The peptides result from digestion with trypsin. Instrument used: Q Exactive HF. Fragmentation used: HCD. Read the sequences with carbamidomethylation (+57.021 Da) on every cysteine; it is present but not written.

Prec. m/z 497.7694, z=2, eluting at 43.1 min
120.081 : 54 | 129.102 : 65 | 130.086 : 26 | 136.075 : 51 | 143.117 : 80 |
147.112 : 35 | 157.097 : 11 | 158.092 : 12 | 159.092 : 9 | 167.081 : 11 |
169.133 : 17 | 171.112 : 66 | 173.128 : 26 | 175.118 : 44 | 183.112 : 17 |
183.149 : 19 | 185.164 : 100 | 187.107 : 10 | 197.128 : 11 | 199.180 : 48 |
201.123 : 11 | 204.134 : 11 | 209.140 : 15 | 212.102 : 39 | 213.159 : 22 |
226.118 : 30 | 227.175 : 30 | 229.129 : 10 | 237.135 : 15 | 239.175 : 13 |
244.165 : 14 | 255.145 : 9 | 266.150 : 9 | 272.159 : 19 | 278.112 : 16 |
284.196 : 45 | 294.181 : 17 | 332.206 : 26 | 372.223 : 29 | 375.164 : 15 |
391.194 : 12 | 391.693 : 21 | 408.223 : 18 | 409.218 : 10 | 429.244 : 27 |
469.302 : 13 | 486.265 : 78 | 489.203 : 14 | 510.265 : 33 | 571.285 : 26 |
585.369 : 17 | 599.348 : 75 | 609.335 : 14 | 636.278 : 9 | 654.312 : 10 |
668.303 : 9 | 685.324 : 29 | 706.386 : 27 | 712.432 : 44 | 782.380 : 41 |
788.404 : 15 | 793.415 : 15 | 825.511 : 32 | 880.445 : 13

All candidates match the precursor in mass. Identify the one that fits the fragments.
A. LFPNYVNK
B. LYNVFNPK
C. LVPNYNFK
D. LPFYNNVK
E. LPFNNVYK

The peptide is LVPNYNFK (C).

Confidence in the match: 99%
Peak annotations:
m/z 185.164: a(2)
m/z 129.102: y(1)-H2O
m/z 120.081: imm. F
m/z 136.075: imm. Y
m/z 782.380: y(6)
m/z 147.112: y(1)
m/z 685.324: y(5)
m/z 130.086: y(1)-NH3
m/z 571.285: y(4)
m/z 213.159: b(2)
m/z 391.693: y(6)^2
m/z 408.223: y(3)
m/z 294.181: y(2)
m/z 375.164: int PNY
m/z 391.194: y(3)-NH3
m/z 636.278: int PNYNF
m/z 668.303: y(5)-NH3
Likely co-fragmented peptide: AVILIGGPQK (2+), giving b(2) 171.112, b(3) 284.196, y(3) 372.223, y(4) 429.244, y(5) 486.265, y(6) 599.348, y(7) 712.432, y(8) 825.511